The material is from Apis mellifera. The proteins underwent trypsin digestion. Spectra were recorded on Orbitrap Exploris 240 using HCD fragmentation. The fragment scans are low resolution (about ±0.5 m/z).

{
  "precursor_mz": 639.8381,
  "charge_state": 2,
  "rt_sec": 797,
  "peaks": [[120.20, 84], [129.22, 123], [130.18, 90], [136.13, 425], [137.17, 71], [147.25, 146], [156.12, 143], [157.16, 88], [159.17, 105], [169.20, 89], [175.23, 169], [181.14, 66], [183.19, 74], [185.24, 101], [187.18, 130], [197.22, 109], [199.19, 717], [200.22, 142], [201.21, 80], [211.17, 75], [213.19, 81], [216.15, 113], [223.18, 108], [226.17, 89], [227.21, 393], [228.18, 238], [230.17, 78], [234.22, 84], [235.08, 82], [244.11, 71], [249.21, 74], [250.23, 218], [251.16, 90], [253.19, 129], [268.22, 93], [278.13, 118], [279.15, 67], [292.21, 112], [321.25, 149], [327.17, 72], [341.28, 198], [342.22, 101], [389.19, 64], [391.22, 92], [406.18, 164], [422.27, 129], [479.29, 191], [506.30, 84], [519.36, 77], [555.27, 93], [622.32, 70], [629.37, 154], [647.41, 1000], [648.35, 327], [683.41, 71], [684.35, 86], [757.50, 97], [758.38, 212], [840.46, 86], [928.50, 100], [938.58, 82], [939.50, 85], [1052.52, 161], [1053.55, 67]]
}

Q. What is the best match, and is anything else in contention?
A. ILNYQPAGTSSK
Match probability: 99%
Close rivals: -

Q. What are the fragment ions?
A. {"129.22": "y1-H2O", "136.13": "imm. Y", "147.25": "y1", "199.19": "a2", "216.15": "y2-H2O", "227.21": "b2", "234.22": "y2", "321.25": "y3", "341.28": "b3", "422.27": "y4", "479.29": "y5", "629.37": "y7-H2O", "647.41": "y7", "648.35": "y7 iso1", "758.38": "y8-NH3", "840.46": "b8-NH3", "938.58": "y9", "1052.52": "y10", "1053.55": "y10 iso1"}